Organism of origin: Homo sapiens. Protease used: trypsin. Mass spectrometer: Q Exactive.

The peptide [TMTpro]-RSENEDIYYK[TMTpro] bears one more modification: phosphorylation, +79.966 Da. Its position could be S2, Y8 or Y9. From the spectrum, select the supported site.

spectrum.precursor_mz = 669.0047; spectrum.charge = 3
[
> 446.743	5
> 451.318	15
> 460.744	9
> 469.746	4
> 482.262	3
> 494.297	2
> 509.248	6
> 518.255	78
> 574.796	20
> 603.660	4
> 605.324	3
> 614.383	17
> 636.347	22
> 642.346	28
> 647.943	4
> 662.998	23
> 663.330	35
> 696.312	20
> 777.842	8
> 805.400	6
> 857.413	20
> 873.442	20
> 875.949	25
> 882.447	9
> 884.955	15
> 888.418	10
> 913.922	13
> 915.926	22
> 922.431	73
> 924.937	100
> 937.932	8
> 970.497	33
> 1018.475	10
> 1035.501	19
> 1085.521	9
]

Site assignment: Y8 ([TMTpro]-RSENEDIY[Phospho]YK[TMTpro]). For y2 at 614.383 and b8^2+ at 696.312, Y8 gives a match and placement on Y9 gives none. For b6^2+ at 518.255, y3 at 857.413 and y4 at 970.497, Y8 gives a match and placement on S2 gives none.

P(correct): 95%
Peaks accounted for: 451.32 y1, 614.38 y2, 857.41 y3, 970.50 y4, 1085.52 y5, 460.74 b5^2+, 1035.50 b6, 518.26 b6^2+, 574.80 b7^2+, 696.31 b8^2+, 777.84 b9^2+, 1018.48 b6-NH3, 509.25 b6-H2O^2+, 636.35 prec-H3PO4^3+, 663.00 prec-H2O^3+, 663.33 prec-NH3^3+